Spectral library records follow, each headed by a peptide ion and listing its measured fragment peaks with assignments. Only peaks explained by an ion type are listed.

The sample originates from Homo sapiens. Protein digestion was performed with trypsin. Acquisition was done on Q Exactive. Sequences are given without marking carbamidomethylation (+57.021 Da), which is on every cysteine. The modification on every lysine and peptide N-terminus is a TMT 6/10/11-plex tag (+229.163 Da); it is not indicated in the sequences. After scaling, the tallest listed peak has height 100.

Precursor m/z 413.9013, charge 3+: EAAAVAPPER
(112.087, 3) "imm(R-NH3)"
(141.102, 8) "internal-AP-CO"
(157.108, 2) "y1-H2O"
(158.092, 7) "y1-NH3"
(169.097, 4) "internal-AP"
(175.119, 52) "y1"
(195.112, 3) "internal-PP"
(199.107, 6) "internal-PE-CO"
(209.092, 16) "internal-PE-H2O"
(227.102, 10) "internal-PE"
(230.170, 18) "cleaved tag"
(249.637, 9) "y4²⁺"
(287.134, 3) "y2-NH3"
(304.161, 3) "y2"
(306.145, 2) "internal-PPE-H2O"
(324.155, 3) "internal-PPE"
(331.217, 8) "a1"
(359.212, 24) "b1"
(383.203, 2) "y3-H2O"
(384.187, 13) "y3-NH3"
(401.213, 37) "y3"
(402.254, 11) "a2"
(430.249, 49) "b2"
(473.291, 18) "a3"
(480.256, 4) "y4-H2O"
(481.239, 11) "y4-NH3"
(498.266, 47) "y4"
(501.286, 98) "b3"
(544.328, 16) "a4"
(569.303, 18) "y5"
(572.323, 100) "b4"
(643.396, 5) "a5"
(668.370, 3) "y6"
(671.391, 14) "b5"
Reliability: 0.99

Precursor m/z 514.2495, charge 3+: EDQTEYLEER
(112.087, 11) "imm(R-NH3)"
(136.076, 88) "imm(Y)"
(158.092, 27) "y1-NH3"
(175.119, 81) "y1"
(213.087, 11) "internal-TE-H2O"
(215.139, 6) "internal-LE-CO"
(230.170, 71) "cleaved tag"
(231.097, 5) "internal-TE"
(243.134, 8) "internal-LE"
(249.159, 14) "internal-YL-CO"
(277.154, 6) "internal-YL"
(287.135, 8) "y2-NH3"
(304.161, 42) "y2"
(331.217, 13) "a1"
(359.212, 30) "b1"
(433.204, 27) "y3"
(456.228, 8) "b2-H2O"
(474.239, 100) "b2"
(546.287, 30) "y4"
(574.302, 14) "a3"
(602.297, 38) "b3"
(675.349, 8) "a4"
(685.334, 25) "b4-H2O"
(703.344, 14) "b4"
(709.350, 42) "y5"
(804.392, 6) "a5"
(820.383, 7) "y6-H2O"
(832.387, 12) "b5"
(838.392, 10) "y6"
Reliability: 0.99